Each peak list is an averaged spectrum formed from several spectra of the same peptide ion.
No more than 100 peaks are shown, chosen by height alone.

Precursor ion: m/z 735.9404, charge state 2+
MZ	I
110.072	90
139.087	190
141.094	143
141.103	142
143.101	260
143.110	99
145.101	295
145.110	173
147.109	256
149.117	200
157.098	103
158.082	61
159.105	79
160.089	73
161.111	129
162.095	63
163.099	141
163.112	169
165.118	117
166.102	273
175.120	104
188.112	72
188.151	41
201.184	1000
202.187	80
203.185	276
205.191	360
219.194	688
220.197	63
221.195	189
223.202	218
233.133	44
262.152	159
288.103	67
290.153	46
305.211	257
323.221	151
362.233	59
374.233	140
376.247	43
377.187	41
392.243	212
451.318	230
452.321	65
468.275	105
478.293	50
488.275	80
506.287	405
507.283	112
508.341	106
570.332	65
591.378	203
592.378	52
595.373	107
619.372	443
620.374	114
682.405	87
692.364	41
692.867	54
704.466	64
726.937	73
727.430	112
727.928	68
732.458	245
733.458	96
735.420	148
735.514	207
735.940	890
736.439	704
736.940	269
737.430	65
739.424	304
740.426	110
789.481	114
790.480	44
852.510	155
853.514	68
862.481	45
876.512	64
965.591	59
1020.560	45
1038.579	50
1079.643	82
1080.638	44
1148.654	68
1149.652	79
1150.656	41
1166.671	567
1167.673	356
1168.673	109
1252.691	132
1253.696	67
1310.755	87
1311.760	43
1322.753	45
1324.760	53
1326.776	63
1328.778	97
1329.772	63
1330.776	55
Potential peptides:
1) [+304.2054]-SNLLGSSGK[+304.2054], probability 0.99
Modified residues: an iTRAQ 8-plex tag on the N-terminus and an iTRAQ 8-plex tag on K9
Explained intensity: 39%
Fragment ions: 451.318: y1 | 508.341: y2 | 595.373: y3 | 682.405: y4 | 739.424: y5 | 852.510: y6 | 965.591: y7 | 1079.643: y8 | 392.243: b1 | 506.287: b2 | 619.372: b3 | 732.458: b4 | 789.481: b5 | 876.512: b6 | 1020.560: b8 | 488.275: b2-H2O | 478.293: a2 | 591.378: a3 | 704.466: a4 | 726.937: precursor-H2O 2+ | 727.430: precursor-NH3 2+ | 735.940: precursor 2+ | 305.211: intact tag | 452.321: y1 M+1 | 507.283: b2 M+1 | 592.378: a3 M+1 | 620.374: b3 M+1 | 727.928: precursor-NH3 2+ M+1 | 733.458: b4 M+1 | 736.439: precursor 2+ M+1 | 736.940: precursor 2+ M+2 | 737.430: precursor 2+ M+3 | 740.426: y5 M+1 | 790.480: b5 M+1 | 853.514: y6 M+1 | 1080.638: y8 M+1

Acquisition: The sample comes from Escherichia coli. Method used for fragmentation: HCD.